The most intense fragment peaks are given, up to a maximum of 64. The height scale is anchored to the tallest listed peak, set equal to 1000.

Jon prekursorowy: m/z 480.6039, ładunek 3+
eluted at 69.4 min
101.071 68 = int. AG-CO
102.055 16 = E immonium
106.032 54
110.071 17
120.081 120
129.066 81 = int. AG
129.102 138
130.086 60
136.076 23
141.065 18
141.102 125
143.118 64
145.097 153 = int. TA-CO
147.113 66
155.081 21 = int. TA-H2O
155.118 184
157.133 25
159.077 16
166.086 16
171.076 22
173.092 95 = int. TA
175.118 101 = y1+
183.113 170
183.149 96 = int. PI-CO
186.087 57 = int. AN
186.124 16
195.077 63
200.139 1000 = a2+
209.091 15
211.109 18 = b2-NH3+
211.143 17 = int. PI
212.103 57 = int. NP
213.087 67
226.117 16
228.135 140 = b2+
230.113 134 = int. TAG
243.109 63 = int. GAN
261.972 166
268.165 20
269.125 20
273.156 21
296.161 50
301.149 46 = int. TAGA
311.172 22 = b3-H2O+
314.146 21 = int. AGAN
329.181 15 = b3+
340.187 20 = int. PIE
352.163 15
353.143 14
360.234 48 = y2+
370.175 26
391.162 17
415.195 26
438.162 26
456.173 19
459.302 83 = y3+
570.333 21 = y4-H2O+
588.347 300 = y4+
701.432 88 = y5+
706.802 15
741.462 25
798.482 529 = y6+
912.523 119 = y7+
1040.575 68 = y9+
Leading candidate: NITAGANPIEVK(cam)R, probability 0.90
Formula: C61H106N20O20
Calculated mass: 1438.7892 Da
Precursor mass error: +0.4 ppm
Matched intensity: 67%
Bond coverage: 10 of 12
Protein: Chaperonin GroEL (groEL, P42383)
Organism: Helicobacter pylori
Precursor neutral mass: 1438.790 Da

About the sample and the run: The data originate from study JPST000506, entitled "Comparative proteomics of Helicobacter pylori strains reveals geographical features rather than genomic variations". Recorded for this sample: organism: Helicobacter pylori. Proteins were digested with trypsin.